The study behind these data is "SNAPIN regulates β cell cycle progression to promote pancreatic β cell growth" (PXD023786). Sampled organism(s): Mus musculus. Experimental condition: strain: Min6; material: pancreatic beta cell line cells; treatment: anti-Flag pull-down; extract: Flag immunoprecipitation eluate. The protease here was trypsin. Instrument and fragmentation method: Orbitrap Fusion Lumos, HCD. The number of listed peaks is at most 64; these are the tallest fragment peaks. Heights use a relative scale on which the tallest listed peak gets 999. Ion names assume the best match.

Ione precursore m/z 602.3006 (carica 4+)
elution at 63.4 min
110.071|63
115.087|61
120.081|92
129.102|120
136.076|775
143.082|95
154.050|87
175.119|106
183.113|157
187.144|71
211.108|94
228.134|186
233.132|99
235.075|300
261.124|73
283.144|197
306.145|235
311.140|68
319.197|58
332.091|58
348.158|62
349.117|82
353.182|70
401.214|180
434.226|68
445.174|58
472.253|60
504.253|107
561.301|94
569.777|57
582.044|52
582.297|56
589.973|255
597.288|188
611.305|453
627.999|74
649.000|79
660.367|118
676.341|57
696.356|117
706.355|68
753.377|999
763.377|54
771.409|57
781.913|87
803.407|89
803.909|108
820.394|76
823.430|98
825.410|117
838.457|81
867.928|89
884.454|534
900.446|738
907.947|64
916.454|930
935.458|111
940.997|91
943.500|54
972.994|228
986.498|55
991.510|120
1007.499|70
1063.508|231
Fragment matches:
imm(F) 120.081
y1 175.119
b2-NH3 211.108
b2 228.134
int(SM[+15.9949]L) 348.158
int(NSM[+15.9949]) 349.117
y3 401.214
b4-NH3 445.174
y8-CH4SO(2+) 472.253
y8(2+) 504.253
y15(3+) 611.305
y16(3+) 649.000
y5 676.341
y6 763.377
y13-CH4SO(2+) 771.409
y13(2+) 803.407
y13(2+) isotope 803.909
y14(2+) 867.928
y15-CH4SO(2+) 884.454
y15-NH3(2+) 907.947
y15(2+) 916.454
y16-CH4SO(2+) 940.997
y8-CH4SO 943.500
y16(2+) 972.994
y8 1007.499
Plausible peptides: {"LNSM[+15.9949]LPEAERLEPFSM[+15.9949]KPER": "very high"}
PTMs: oxidation on M4 and oxidation on M16
Calculated monoisotopic mass: 2405.1719 Da
Explained intensity: 38%
Bond coverage: 10 of 19
Protein's organism: Mus musculus
Observed mass: 2405.173 Da
Order taken from the database: L1-N2, S3-M4, A8-E12, P13-F14, M16-K17, P18-E19
Likely co-fragmented peptide: AAYFGVYDTAK, charge 2, m/z 603.30; its peaks: b2 143.082, b3 306.145, y3 319.197, y4 434.226, y5 597.288, y6 696.356, y7 753.377, y8 900.446, y9 1063.508